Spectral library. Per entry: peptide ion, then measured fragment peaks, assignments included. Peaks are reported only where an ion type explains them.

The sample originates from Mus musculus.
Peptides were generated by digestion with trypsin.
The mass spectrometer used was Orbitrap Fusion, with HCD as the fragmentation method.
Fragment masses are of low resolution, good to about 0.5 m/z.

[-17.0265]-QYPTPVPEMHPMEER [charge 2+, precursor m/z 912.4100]
136.07/7 immonium Y
175.16/18 y1+
304.20/8 y2+
372.21/9 b3+
455.21/8 b4-H2O+
473.29/17 b4+
552.28/7 b5-H2O+
578.40/40 y9++
641.36/7 a6+
661.40/28 y5+
676.51/15 y11++
775.51/7 y13++
798.37/11 y6+
799.54/6 y6+ iso1
929.44/10 y7+
1155.53/100 y9+
1156.53/34 y9+ iso1
1163.59/5 b10+
1254.56/4 y10+
1351.64/16 y11+
1352.60/7 y11+ iso1
ID confidence: 0.99

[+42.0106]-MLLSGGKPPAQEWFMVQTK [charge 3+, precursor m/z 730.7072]
129.11/64 y1-H2O+
159.09/24 immonium W
248.18/14 y2+
287.12/100 b2+
358.24/10 y3-H2O+
359.19/14 y3-NH3+
376.17/9 y3+
400.20/26 b3+
401.20/10 b3+ iso1
475.23/15 y4+
487.26/11 b4+
606.31/12 y5+
753.50/27 y6+
824.22/20 y14++
852.61/46 y15++
896.22/98 y16++
939.54/18 y7+
952.73/32 y17++
1009.21/11 y18++
1068.60/9 y8+
1364.79/14 y11+
1365.78/7 y11+ iso1
1461.80/28 y12+
1462.83/22 y12+ iso1
ID confidence: 0.99

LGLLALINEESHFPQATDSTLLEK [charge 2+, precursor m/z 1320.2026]
129.11/21 y1-H2O+
147.10/17 y1+
258.15/22 y2-H2O+
276.14/20 y2+
284.15/29 b3+
369.21/15 a4+
389.23/33 y3+
390.21/12 y3+ iso1
397.24/17 b4+
440.29/27 a5+
468.33/58 b5+
469.24/18 b5+ iso1
502.28/24 y4+
553.39/31 a6+
581.42/58 b6+
582.40/26 b6+ iso1
690.44/33 y6+
691.49/15 y6+ iso1
694.49/16 b7+
743.80/11 y13++
805.46/20 y7+
808.52/14 b8+
867.66/12 b16++
906.57/23 y8+
977.47/22 y9+
978.58/14 y9+ iso1
1086.66/22 y19++
1122.37/26 y20++
1178.84/22 y21++
1202.65/100 y11+
1203.63/71 y11+ iso1
1290.74/21 b12+
1311.58/39 precursor-H2O++
1349.71/36 y12+
1409.76/9 a13+
1420.85/7 b13-NH3+
1437.81/27 b13+
1438.80/26 b13+ iso1
1573.88/2 y14+
1634.83/2 a15+
1734.02/2 b16+
1831.80/4 y16+
1945.87/3 y17+
1950.06/3 b18+
ID confidence: 0.99